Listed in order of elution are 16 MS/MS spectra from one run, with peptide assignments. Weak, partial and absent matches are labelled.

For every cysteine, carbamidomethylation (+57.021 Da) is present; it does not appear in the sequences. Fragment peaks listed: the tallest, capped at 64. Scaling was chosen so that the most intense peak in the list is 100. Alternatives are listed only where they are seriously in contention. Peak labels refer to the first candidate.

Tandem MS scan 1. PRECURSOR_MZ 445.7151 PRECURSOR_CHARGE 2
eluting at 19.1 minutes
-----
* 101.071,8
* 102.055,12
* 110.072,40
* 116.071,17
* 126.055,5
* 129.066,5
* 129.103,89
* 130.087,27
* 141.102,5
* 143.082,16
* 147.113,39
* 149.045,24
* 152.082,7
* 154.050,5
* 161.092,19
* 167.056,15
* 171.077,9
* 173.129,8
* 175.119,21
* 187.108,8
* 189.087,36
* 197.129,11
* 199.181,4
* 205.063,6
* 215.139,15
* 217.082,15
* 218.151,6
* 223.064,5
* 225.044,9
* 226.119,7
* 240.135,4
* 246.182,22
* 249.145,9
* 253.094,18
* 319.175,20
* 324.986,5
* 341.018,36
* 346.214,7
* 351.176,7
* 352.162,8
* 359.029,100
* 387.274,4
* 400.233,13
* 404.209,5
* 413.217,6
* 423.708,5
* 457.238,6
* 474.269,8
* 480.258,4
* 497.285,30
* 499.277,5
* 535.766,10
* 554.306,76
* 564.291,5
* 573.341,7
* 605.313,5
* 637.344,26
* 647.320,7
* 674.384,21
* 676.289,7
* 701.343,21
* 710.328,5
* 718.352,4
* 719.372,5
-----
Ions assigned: [(101.071, "Imm-Q"), (161.092, "a2"), (171.077, "b2-18"), (175.119, "y1"), (189.087, "b2"), (249.145, "y4^2+"), (319.175, "y6-64^2+"), (351.176, "y6^2+"), (400.233, "y3"), (413.217, "parent-64^2+"), (480.258, "y4-17"), (497.285, "y4"), (554.306, "y5"), (637.344, "y6-64"), (701.343, "y6")]
Candidate peptides:
- STM[Oxidation]GPPQR as its M+1 isotope | 0.80
- anything else | 0.20

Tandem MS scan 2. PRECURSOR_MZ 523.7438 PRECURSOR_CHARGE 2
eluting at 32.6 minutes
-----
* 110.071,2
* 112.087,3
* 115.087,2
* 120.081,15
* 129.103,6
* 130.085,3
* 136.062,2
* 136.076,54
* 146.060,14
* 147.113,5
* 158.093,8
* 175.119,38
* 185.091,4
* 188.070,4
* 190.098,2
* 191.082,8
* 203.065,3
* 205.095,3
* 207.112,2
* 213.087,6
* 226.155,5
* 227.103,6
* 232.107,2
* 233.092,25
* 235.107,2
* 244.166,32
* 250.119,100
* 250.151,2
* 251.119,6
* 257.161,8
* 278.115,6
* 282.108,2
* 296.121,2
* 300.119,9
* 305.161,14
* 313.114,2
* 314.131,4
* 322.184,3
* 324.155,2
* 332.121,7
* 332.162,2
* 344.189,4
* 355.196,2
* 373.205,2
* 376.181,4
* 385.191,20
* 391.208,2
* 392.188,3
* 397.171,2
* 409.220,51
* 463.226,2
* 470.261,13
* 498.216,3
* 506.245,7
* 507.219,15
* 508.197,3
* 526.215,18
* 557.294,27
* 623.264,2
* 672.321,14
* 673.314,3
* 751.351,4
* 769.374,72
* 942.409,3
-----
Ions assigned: [(129.103, "y1-18"), (130.085, "y1-17"), (136.076, "Imm-Y"), (147.113, "y1"), (185.091, "int. SP"), (203.065, "int. DS"), (213.087, "int. PD"), (226.155, "y2-18"), (227.103, "int. PE"), (244.166, "y2"), (250.119, "a2"), (278.115, "b2"), (282.108, "int. PDS-18"), (300.119, "int. PDS"), (324.155, "int. PEP"), (355.196, "y3-18"), (373.205, "y3"), (385.191, "y7^2+"), (397.171, "int. PDSP"), (470.261, "y4"), (526.215, "int. PDSPE"), (557.294, "y5"), (623.264, "int. PDSPEP"), (672.321, "y6"), (769.374, "y7")]
Candidate peptides:
- NYPDSPEPK | 0.99

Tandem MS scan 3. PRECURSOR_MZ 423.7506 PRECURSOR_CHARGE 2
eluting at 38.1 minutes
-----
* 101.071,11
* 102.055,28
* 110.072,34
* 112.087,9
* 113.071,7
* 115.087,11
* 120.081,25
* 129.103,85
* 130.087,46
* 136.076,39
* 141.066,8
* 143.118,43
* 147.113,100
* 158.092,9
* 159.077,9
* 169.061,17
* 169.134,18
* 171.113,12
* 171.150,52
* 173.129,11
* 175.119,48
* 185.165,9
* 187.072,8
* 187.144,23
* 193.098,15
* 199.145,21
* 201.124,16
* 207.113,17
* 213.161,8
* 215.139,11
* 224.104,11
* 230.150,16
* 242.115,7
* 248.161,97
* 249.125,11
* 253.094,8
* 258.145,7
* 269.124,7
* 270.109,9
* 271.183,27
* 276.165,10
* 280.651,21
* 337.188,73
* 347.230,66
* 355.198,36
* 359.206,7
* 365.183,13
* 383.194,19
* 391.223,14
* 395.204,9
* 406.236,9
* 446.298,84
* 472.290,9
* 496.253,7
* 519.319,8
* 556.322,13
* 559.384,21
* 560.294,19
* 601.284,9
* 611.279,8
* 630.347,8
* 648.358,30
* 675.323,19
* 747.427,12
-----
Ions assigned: [(102.055, "a1"), (129.103, "y1-18"), (130.087, "y1-17"), (147.113, "y1"), (159.077, "a2"), (169.061, "b2-18"), (187.072, "b2"), (215.139, "y4-17^2+"), (230.150, "y2-18"), (248.161, "y2"), (270.109, "b3-18"), (347.230, "y3"), (383.194, "b4-18"), (446.298, "y4"), (559.384, "y5")]
Candidate peptides:
- EGTIVVTK | 0.99

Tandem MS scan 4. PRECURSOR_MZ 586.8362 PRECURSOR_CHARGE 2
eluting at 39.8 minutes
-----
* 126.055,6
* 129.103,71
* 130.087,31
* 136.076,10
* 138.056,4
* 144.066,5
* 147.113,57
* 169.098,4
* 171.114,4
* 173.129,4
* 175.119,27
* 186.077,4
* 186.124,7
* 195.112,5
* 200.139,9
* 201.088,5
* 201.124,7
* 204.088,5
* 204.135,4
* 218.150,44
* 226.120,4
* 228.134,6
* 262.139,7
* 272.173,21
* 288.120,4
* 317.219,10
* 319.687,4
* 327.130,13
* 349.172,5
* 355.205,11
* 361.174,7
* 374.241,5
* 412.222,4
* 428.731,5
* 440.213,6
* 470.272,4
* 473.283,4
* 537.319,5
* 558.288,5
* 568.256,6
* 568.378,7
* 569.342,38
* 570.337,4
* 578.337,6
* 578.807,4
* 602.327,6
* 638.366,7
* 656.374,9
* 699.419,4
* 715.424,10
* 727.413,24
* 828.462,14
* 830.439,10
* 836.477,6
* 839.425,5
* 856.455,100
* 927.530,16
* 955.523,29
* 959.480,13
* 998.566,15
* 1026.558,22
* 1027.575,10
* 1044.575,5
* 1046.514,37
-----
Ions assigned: [(129.103, "y1-18"), (130.087, "y1-17"), (147.113, "y1"), (171.114, "int. VA"), (200.139, "y2-18"), (201.088, "int. AE"), (201.124, "y2-17"), (218.150, "y2"), (288.120, "int. SAE"), (317.219, "y3"), (319.687, "b6-18^2+"), (355.205, "b7-18^2+"), (428.731, "b8^2+"), (470.272, "b4"), (569.342, "b5"), (638.366, "b6-18"), (656.374, "b6"), (699.419, "a7"), (727.413, "b7"), (828.462, "a8"), (839.425, "b8-17"), (856.455, "b8"), (927.530, "a9"), (955.523, "b9"), (998.566, "a10"), (1026.558, "b10")]
Candidate peptides:
- RAELVSAEVAK | 0.99
Probable co-eluting peptide: KSEDIENLAR (2+, m/z 587.81): y1 175.119, y4 473.283, y5 602.327, y7 830.439, y8 959.480, y9 1046.514

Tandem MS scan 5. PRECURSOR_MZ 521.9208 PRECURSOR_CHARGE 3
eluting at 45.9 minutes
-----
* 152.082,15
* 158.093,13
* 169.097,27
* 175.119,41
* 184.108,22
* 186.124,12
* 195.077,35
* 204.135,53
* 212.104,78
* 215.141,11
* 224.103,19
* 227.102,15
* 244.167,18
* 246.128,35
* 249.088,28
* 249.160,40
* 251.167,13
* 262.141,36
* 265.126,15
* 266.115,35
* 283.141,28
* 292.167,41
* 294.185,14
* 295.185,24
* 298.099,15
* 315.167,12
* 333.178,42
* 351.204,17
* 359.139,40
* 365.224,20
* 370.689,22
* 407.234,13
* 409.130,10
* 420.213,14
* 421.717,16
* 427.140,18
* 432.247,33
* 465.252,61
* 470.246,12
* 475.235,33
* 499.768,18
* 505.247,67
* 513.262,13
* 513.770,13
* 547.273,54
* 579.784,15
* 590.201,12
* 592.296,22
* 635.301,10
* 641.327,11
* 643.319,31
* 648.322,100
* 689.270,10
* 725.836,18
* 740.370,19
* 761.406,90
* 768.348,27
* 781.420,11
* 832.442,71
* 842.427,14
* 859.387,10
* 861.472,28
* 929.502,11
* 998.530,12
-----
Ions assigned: [(186.124, "y2-18"), (204.135, "y2"), (249.160, "a2"), (315.167, "y3-18"), (333.178, "y3"), (420.213, "y4"), (499.768, "y10^2+"), (579.784, "y11^2+"), (592.296, "y6"), (635.301, "y12-18^2+"), (725.836, "y13^2+"), (859.387, "b7"), (861.472, "y9"), (998.530, "y10")]
Candidate peptides:
- IYECHVGIATSEGK | 0.99
Probable co-eluting peptide: NPALTDVADK (2+, m/z 522.27): b2 212.104, y2 262.141, b3 283.141, y4 432.247, y5 547.273, y6 648.322, y7 761.406, y8 832.442, y9 929.502

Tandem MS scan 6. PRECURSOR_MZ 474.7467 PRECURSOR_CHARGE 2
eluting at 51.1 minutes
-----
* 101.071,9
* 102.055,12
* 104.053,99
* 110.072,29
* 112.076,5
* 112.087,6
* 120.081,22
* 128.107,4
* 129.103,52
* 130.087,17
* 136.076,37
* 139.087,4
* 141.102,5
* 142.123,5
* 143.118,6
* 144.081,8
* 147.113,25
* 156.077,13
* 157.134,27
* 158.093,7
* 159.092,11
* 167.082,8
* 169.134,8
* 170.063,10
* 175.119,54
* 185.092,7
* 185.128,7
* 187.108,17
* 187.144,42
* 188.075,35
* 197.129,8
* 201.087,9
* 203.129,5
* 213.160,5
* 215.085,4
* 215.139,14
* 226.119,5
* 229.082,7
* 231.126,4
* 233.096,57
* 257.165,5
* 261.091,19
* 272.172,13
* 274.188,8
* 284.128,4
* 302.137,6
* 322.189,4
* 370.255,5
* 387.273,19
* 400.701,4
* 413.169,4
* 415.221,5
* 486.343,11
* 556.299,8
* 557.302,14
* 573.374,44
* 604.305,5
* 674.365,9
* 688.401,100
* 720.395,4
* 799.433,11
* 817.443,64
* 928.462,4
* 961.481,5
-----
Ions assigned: [(102.055, "Imm-E"), (104.053, "Imm-M"), (112.087, "Imm-R-17"), (158.093, "y1-17"), (175.119, "y1"), (187.108, "int. SV"), (213.160, "int. VL"), (233.096, "a2"), (257.165, "y2-17"), (261.091, "b2"), (274.188, "y2"), (302.137, "int. DSV"), (387.273, "y3"), (415.221, "int. DSVL"), (486.343, "y4"), (573.374, "y5"), (688.401, "y6"), (799.433, "y7-18"), (817.443, "y7")]
Candidate peptides:
- MEDSVLVR | 0.99

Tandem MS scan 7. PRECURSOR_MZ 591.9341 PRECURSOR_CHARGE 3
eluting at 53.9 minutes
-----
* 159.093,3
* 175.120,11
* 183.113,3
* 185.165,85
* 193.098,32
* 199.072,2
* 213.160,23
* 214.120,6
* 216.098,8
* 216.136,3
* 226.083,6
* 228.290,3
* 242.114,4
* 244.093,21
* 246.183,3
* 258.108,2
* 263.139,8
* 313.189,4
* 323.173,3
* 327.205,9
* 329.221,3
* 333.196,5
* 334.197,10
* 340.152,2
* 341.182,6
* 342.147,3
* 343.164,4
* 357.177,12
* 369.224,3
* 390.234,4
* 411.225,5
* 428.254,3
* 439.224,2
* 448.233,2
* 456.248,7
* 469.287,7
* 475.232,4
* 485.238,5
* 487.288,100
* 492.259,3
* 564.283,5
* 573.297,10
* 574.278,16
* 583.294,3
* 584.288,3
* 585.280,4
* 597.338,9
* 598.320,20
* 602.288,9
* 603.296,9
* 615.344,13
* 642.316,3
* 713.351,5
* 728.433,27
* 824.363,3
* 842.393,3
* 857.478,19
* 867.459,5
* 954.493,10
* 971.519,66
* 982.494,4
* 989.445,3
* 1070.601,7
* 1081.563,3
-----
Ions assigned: [(159.093, "Imm-W"), (175.120, "y1"), (340.152, "b3-17"), (357.177, "b3"), (448.233, "y3"), (642.316, "y5"), (713.351, "y6"), (842.393, "y7")]
Candidate peptides:
- LNEEM[Oxidation]EGLEAGHWSR | 0.90
Probable co-eluting peptide: LVNELQPGSVK (2+, m/z 592.34): b2 213.160, y2 246.183, b3 327.205, y4 390.234, b4 456.248, y5 487.288, y7 728.433, y8 857.478, y9 971.519

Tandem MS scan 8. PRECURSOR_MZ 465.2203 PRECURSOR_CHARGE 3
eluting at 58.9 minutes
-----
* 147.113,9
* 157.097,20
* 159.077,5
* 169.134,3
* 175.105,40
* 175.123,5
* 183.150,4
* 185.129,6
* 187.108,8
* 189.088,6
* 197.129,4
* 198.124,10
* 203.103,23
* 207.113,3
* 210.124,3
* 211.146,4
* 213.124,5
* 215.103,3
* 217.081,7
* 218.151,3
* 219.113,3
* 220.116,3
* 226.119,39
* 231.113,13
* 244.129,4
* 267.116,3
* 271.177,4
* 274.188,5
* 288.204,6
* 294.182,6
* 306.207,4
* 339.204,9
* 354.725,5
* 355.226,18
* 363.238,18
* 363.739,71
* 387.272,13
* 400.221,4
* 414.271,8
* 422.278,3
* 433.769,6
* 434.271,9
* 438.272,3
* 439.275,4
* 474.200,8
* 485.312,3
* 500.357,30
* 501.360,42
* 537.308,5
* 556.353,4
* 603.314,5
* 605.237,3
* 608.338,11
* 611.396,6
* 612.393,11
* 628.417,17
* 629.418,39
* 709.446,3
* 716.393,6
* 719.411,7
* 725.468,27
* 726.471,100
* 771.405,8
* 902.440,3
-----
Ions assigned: [(147.113, "y1"), (294.182, "y2"), (422.278, "y3"), (474.200, "b4-18"), (537.308, "y4"), (605.237, "b5-18"), (608.338, "y5"), (771.405, "y6"), (902.440, "y7")]
Candidate peptides:
- QFSEMYADKFK | 0.90

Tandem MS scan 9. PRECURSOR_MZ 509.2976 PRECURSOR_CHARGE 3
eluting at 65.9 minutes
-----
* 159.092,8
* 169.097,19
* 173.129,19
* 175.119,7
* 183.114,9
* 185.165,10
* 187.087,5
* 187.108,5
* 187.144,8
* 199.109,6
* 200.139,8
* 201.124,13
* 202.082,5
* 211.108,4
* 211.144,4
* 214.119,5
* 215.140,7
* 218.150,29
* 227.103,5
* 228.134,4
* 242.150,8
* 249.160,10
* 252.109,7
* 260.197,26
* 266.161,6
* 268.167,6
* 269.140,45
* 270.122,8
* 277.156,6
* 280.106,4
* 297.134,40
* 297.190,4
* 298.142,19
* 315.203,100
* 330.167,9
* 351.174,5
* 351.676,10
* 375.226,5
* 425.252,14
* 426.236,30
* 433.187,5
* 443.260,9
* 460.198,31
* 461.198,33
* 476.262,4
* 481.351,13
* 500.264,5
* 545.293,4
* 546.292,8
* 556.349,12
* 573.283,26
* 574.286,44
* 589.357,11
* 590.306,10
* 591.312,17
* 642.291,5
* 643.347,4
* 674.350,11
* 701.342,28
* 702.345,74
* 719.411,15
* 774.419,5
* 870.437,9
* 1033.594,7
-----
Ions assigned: [(200.139, "a2"), (211.108, "b2-17"), (228.134, "b2"), (260.197, "y2"), (375.226, "y3"), (476.262, "b4-17"), (589.357, "y5"), (1033.594, "y9")]
Candidate peptides:
- LNHKPFTVTIDIK | 0.90

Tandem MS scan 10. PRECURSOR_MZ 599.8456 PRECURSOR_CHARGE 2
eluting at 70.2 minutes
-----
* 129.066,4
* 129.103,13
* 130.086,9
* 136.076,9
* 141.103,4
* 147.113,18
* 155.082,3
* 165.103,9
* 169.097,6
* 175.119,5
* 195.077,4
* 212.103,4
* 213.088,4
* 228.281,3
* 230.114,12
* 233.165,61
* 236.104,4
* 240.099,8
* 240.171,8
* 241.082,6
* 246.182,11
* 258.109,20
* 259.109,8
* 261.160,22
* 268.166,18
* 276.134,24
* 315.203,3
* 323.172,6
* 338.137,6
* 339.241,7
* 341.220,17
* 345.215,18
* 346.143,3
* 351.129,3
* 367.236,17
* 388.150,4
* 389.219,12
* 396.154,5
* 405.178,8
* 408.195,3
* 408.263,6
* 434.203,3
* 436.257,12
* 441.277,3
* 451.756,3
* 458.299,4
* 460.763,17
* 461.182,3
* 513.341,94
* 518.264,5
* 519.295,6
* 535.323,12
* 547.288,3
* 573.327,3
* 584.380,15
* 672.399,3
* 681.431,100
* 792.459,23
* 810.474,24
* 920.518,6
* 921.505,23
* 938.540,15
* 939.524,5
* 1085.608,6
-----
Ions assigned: [(129.103, "y1-18"), (130.086, "y1-17"), (141.103, "int. PA-28"), (147.113, "y1"), (155.082, "int. PG"), (169.097, "int. PA"), (230.114, "int. QE-28"), (233.165, "a2"), (240.099, "int. QE-18"), (246.182, "y2"), (258.109, "int. QE"), (261.160, "b2"), (268.166, "int. PGI"), (276.134, "int. FQ"), (323.172, "int. PAPG"), (341.220, "y7^2+"), (367.236, "int. PGIV"), (389.219, "b3"), (405.178, "int. FQE"), (436.257, "int. PAPGI"), (460.763, "y9-18^2+"), (513.341, "y5"), (518.264, "b4"), (535.323, "int. PAPGIV"), (584.380, "y6"), (681.431, "y7"), (792.459, "y8-18"), (810.474, "y8"), (920.518, "y9-18"), (921.505, "y9-17"), (938.540, "y9"), (1085.608, "y10")]
Candidate peptides:
- IFQEPAPGIVK | 0.99

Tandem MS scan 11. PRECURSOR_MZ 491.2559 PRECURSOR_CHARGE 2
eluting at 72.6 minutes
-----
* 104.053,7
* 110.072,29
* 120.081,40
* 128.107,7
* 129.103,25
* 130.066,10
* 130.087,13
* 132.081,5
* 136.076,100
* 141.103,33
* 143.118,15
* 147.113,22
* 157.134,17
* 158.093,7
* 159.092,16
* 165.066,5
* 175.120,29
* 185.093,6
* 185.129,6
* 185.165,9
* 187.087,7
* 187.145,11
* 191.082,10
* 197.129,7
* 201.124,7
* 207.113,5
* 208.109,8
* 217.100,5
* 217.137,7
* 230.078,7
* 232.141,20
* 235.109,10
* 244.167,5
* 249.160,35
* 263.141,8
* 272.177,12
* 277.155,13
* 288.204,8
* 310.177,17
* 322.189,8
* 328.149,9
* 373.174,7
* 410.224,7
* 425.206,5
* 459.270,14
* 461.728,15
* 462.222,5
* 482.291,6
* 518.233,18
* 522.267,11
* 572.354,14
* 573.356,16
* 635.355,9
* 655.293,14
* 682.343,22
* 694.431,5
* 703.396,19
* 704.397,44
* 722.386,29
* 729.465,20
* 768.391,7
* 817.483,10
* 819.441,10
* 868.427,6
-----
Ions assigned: [(129.103, "y1-18"), (130.087, "y1-17"), (136.076, "Imm-Y"), (147.113, "y1"), (159.092, "Imm-W"), (272.177, "a2"), (310.177, "y2"), (373.174, "int. SGLD"), (425.206, "y3"), (682.343, "y6"), (868.427, "y7")]
Candidate peptides:
- LWSGLDYK | 0.99

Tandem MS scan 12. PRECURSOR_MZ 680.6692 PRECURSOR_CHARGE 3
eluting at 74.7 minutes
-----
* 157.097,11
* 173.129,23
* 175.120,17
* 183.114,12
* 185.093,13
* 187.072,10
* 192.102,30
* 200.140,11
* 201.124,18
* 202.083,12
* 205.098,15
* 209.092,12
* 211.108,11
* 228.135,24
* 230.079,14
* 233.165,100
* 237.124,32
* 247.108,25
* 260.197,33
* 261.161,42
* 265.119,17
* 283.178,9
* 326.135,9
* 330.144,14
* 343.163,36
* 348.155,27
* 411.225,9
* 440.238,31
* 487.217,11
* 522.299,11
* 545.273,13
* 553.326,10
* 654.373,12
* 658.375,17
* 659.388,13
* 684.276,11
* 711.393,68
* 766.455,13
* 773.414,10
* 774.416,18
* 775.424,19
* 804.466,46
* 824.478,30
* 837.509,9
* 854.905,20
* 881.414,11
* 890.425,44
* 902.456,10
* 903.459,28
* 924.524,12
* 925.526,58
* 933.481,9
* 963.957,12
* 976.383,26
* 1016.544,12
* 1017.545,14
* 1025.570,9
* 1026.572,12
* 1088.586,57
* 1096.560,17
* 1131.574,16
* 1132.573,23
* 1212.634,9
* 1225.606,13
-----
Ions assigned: [(233.165, "a2"), (260.197, "y2"), (261.161, "b2"), (283.178, "int. PGK"), (522.299, "y4"), (545.273, "int. PGKFD"), (804.466, "y7"), (854.905, "y15^2+"), (881.414, "y16-18^2+"), (890.425, "y16^2+"), (963.957, "y17^2+"), (1096.560, "y9"), (1225.606, "y10")]
Candidate peptides:
- LFAGTMGHEYEPGKFDLK | 0.90

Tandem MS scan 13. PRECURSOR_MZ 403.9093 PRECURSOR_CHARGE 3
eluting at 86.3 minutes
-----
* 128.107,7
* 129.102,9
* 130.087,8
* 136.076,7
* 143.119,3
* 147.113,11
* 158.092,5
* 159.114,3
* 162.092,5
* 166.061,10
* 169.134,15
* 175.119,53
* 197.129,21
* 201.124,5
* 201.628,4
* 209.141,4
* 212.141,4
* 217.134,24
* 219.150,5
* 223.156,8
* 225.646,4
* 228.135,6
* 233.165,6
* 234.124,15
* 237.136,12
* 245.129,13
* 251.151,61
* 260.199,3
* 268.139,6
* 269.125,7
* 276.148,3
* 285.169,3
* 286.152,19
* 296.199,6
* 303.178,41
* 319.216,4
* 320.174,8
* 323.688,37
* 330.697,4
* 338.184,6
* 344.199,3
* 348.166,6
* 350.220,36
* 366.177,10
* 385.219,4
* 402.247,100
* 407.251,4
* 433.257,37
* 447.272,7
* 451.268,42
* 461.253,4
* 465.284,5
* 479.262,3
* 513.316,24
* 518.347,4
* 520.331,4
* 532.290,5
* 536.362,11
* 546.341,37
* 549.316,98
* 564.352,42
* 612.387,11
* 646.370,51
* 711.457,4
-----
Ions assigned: [(158.092, "y1-17"), (175.119, "y1"), (201.124, "int. VT"), (201.628, "y3^2+"), (209.141, "int. HV-28"), (217.134, "b4-18^2+"), (223.156, "a2"), (228.135, "int. VQ"), (237.136, "int. HV"), (245.129, "int. PF"), (251.151, "b2"), (285.169, "y2-18"), (286.152, "y2-17"), (303.178, "y2"), (320.174, "int. HVT-18"), (323.688, "y5^2+"), (338.184, "int. HVT"), (344.199, "int. PFV"), (350.220, "b3"), (385.219, "y3-17"), (402.247, "y3"), (433.257, "b4-18"), (451.268, "b4"), (532.290, "y4-17"), (546.341, "b5-18"), (549.316, "y4"), (564.352, "b5"), (646.370, "y5")]
Candidate peptides:
- LHVTLPFVQR | 0.99

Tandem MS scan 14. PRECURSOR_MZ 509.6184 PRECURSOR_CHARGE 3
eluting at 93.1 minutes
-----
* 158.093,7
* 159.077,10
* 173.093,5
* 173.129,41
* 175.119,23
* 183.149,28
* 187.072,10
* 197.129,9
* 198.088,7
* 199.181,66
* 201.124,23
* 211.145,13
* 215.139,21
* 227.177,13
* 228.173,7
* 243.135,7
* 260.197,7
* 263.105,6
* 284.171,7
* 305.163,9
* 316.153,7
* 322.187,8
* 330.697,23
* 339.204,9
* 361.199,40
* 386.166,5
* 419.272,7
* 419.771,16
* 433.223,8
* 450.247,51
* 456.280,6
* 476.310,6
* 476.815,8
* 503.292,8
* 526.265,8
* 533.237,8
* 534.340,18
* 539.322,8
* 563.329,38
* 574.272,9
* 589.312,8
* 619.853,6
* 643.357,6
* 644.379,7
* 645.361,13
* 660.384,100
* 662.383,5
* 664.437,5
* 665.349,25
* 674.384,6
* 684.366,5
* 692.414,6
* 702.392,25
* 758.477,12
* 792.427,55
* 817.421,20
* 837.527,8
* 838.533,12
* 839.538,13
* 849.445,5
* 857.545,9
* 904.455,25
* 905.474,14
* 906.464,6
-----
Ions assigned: [(158.093, "y1-17"), (175.119, "y1"), (215.139, "a2"), (243.135, "b2"), (305.163, "y2-17"), (322.187, "y2"), (330.697, "y5^2+"), (339.204, "int. PIQ"), (433.223, "y3-17"), (450.247, "y3"), (526.265, "int. KSYF"), (539.322, "b5-18"), (563.329, "y4"), (643.357, "y5-17"), (660.384, "y5"), (702.392, "b6-18"), (849.445, "b7-18")]
Candidate peptides:
- EIVKSYFPIQFR | 0.99

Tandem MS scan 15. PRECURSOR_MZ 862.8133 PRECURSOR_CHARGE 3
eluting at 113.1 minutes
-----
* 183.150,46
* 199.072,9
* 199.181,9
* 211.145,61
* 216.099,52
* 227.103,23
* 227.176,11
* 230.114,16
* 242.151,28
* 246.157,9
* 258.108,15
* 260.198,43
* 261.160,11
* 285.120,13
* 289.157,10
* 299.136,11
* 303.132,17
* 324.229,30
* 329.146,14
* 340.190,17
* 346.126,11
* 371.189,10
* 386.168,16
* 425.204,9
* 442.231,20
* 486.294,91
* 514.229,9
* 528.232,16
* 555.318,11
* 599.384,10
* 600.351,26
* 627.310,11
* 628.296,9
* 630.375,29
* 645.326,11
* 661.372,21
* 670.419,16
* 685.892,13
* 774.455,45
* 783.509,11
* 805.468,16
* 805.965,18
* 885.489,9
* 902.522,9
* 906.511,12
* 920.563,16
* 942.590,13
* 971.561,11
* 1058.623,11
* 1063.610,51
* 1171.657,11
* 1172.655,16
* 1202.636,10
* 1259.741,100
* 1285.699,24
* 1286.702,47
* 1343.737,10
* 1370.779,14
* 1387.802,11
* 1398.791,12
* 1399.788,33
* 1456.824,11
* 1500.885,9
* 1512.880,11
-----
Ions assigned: [(183.150, "int. IP-28"), (199.072, "b2-17"), (199.181, "int. LL-28"), (211.145, "int. IP"), (216.099, "b2"), (227.103, "int. PE"), (227.176, "int. LL"), (230.114, "int. TQ"), (242.151, "int. QL"), (258.108, "int. QE"), (260.198, "y2"), (285.120, "b3-18"), (303.132, "b3"), (329.146, "int. QEA"), (340.190, "int. PEL"), (386.168, "b4-18"), (442.231, "int. LQEA"), (486.294, "y4"), (514.229, "b5-18"), (599.384, "y5"), (627.310, "b6-18"), (628.296, "b6-17"), (630.375, "y11^2+"), (645.326, "b6"), (661.372, "int. PELHLA"), (670.419, "y6"), (685.892, "y12-17^2+"), (783.509, "y7"), (906.511, "y16-17^2+"), (920.563, "y8"), (971.561, "y17^2+"), (1259.741, "y11"), (1370.779, "y12-17"), (1387.802, "y12"), (1500.885, "y13")]
Candidate peptides:
- TNSTQLLQEALQPELHLAIPEIK | 0.99

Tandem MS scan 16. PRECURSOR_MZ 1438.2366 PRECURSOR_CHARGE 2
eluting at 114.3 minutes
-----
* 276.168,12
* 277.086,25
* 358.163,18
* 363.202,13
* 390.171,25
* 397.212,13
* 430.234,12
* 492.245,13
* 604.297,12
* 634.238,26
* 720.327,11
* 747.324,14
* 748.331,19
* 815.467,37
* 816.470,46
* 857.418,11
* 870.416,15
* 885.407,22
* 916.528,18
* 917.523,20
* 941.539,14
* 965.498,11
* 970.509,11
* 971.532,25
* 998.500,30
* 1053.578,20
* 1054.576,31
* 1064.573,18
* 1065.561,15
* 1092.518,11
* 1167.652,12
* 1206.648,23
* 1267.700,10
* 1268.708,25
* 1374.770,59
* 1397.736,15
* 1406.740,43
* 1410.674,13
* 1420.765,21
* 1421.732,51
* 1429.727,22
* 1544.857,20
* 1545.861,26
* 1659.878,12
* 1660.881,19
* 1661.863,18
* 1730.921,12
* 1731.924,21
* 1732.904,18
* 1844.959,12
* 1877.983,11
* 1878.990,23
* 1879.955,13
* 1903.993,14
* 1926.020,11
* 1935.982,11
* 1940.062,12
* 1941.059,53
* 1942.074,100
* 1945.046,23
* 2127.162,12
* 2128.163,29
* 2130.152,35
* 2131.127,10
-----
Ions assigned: [(857.418, "a8"), (885.407, "b8"), (941.539, "y9"), (970.509, "a9"), (998.500, "b9"), (1064.573, "y19^2+"), (1429.727, "parent-17^2+"), (1877.983, "y17"), (1878.990, "y17 isotope"), (2128.163, "y19")]
Candidate peptides:
- ILAGDYDHLPEVAFYMVGPIEEVVAK | 0.60
- TSNNNNVIKFGDNSSAIKGFQHTILR | 0.10
- anything else | 0.30

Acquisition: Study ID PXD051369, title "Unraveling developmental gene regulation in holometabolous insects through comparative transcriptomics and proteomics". Sample source (organism): Bombyx mori. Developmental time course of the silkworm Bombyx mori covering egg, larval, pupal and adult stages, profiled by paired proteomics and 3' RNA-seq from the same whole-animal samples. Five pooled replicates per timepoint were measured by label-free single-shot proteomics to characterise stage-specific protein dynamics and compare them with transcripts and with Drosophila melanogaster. Sample details: material: whole animal; time: pupa, day 3 post-pupation; stage: pupa. Protease used: trypsin. Measured on Orbitrap Exploris 480 (HCD).